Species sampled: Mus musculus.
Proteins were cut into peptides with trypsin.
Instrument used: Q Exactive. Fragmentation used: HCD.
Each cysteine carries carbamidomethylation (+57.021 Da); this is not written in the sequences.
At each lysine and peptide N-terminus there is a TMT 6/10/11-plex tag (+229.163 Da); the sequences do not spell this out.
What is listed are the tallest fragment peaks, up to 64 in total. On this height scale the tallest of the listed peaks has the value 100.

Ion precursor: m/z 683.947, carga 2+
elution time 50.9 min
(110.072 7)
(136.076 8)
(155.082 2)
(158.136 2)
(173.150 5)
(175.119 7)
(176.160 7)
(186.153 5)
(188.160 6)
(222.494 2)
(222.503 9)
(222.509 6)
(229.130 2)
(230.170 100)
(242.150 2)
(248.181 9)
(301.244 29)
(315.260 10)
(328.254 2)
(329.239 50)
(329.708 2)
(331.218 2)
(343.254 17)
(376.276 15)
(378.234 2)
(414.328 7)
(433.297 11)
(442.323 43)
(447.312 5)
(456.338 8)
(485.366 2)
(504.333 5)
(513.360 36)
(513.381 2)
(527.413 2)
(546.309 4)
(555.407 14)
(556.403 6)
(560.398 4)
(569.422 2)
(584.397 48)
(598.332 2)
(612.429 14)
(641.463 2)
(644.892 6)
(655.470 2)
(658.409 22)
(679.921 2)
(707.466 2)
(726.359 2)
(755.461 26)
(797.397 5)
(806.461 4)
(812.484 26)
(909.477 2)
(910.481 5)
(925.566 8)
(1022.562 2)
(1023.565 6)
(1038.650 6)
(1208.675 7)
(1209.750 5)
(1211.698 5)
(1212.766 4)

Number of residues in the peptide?
The peptide has 10 residues.

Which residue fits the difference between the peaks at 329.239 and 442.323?
A residue mass of 113.084, that of leucine or isoleucine (L/I), matches the observed gap of 113.084.

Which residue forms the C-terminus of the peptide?
K = lysine.

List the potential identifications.
VLLGPPGAGK
Confidence: 0.99

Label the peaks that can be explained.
[(376.28, "y1"), (433.30, "y2"), (504.33, "y3"), (658.41, "y5"), (329.71, "y5++"), (755.46, "y6"), (378.23, "y6++"), (812.48, "y7"), (925.57, "y8"), (1038.65, "y9"), (329.24, "b1"), (442.32, "b2"), (555.41, "b3"), (612.43, "b4"), (301.24, "a1"), (414.33, "a2"), (527.41, "a3"), (155.08, "int. GP"), (230.17, "intact tag")]

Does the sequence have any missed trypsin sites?
None present.